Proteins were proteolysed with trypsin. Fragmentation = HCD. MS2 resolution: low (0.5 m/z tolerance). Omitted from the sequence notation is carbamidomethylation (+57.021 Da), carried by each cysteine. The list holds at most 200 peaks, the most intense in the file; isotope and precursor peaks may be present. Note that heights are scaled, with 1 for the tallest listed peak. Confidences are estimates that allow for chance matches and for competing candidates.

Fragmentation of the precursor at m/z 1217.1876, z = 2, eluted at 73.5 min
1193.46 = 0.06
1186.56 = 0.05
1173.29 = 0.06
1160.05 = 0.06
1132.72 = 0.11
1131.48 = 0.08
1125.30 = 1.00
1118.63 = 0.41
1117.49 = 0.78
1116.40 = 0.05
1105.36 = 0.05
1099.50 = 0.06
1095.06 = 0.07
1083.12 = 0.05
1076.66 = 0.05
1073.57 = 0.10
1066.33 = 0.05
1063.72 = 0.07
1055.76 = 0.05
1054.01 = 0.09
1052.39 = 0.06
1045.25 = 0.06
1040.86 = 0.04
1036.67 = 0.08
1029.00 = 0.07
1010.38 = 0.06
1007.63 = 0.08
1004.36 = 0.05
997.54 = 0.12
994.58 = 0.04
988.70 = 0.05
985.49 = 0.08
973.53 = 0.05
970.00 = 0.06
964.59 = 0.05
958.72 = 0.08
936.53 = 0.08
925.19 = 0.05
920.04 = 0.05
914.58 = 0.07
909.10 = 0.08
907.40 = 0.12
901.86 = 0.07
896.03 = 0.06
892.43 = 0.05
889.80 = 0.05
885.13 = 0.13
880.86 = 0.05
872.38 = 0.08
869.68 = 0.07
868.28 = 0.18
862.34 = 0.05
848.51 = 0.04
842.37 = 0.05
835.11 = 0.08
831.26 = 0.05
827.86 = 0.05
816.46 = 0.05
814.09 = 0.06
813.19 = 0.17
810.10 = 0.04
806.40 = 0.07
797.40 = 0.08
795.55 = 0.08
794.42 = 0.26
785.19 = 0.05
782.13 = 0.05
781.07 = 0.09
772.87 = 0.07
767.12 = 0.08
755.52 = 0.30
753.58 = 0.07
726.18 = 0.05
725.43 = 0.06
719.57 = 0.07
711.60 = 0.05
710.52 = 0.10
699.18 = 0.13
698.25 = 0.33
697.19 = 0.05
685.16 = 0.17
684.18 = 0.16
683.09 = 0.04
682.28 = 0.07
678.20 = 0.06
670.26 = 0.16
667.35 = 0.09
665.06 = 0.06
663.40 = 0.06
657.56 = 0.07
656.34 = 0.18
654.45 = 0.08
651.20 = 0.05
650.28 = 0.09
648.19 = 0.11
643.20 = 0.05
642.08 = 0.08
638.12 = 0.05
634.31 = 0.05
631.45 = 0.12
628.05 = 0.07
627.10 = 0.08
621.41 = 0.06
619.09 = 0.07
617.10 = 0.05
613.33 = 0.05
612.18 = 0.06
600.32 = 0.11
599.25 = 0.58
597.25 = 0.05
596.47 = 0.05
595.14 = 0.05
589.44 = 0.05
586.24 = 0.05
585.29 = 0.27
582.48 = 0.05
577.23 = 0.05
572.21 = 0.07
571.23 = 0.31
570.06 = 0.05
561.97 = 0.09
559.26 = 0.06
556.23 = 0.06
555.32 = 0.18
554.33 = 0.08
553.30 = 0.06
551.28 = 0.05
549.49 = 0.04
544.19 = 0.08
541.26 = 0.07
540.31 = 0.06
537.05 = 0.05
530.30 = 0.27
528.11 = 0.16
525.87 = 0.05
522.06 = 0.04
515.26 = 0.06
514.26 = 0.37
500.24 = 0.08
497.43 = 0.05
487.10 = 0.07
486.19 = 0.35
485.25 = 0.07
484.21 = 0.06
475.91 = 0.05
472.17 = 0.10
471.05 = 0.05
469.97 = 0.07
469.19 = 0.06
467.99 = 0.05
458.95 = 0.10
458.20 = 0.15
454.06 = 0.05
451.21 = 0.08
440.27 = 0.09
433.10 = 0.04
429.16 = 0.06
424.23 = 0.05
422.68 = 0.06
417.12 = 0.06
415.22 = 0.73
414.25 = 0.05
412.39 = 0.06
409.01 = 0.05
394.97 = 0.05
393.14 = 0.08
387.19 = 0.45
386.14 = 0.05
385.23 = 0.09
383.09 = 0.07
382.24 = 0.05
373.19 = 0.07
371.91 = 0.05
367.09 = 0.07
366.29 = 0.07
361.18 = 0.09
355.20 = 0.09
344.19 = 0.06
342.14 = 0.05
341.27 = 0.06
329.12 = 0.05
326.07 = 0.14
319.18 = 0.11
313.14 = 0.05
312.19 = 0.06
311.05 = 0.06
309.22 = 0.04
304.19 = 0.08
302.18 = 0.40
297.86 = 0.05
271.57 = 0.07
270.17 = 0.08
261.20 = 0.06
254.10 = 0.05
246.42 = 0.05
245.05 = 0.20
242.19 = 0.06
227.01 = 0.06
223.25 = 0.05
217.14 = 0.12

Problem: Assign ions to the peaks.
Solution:
  393.14 y_3
  530.30 y_4
  631.45 y_5
  794.42 y_6
  907.40 y_7
  1117.49 y_9
  1125.30 y_20²⁺
  429.16 b_4
  486.19 b_5
  599.25 b_6
  698.25 b_7
  755.52 b_8
  997.54 b_10
  254.10 a_3
  458.20 a_5
  571.23 a_6
  670.26 a_7
  868.28 b_9 or y_15²⁺
  487.10 b_5 iso1
  600.32 b_6 iso1
  699.18 b_7 iso1
  795.55 y_6 iso1
  1118.63 y_9 iso1

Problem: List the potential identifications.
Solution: LAPFGIVGLETAFPLLYTHFVK (confidence 0.99)

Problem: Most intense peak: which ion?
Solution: Identity of m/z 1125.30: y_20²⁺ - the last 20 residues (PFGIVGLETAFPLLYTHFVK), charge 2+.

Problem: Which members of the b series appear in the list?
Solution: b4, b5, b6, b7, b8 and b10.

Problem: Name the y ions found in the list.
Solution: y3, y4, y5, y6, y7, y9 and y20.

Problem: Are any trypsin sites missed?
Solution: No missed cleavages.